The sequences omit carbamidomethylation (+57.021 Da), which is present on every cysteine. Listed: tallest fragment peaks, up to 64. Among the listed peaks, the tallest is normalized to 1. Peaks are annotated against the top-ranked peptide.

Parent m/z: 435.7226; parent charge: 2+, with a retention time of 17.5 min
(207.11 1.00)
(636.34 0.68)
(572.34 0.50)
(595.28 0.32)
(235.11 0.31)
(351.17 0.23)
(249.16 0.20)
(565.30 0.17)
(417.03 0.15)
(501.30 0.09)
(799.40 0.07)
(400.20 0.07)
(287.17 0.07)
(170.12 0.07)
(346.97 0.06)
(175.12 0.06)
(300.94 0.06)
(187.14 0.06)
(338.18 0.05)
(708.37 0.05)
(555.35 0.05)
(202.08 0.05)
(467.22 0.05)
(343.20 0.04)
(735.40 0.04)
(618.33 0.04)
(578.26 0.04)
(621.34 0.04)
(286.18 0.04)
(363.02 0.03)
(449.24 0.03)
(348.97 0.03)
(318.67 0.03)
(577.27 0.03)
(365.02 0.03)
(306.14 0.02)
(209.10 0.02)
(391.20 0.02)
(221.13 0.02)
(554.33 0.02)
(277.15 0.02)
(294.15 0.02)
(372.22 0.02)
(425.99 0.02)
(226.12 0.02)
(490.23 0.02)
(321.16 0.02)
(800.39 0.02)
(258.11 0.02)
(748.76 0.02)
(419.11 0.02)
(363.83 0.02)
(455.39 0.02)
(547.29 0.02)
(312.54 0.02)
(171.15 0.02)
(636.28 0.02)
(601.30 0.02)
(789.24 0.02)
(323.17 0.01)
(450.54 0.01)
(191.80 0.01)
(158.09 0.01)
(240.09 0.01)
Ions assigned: 294.15 is y2 | 351.17 is y3 | 565.30 is y4 | 636.34 is y5 | 318.67 is y5 2+ | 799.40 is y6 | 400.20 is y6 2+ | 235.11 is b2 | 306.14 is b3 | 287.17 is y3-CH4SO | 501.30 is y4-CH4SO | 547.29 is y4-H2O | 572.34 is y5-CH4SO | 735.40 is y6-CH4SO | 207.11 is a2 | 286.18 is int AK[+86.0368] | 343.20 is int AK[+86.0368]G | 449.24 is int YAK[+86.0368] | 490.23 is int AK[+86.0368]GM[+15.9949]
Assignment: AYAK[+86.0368]GM[+15.9949]K, 90%
Mass error: -1.2 ppm; Share of listed intensity explained: 64%; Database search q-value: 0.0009

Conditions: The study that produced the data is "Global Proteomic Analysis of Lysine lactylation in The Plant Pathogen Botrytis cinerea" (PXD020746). Recorded for this sample: organism: Botrytis cinerea; strain: B05.10; material: mycelium; genotype: wild type; medium: YEPD; extract: anti-lactyllysine enriched tryptic peptides. Peptides were generated by digestion with trypsin. Fragmentation: HCD; instrument: Q Exactive HF.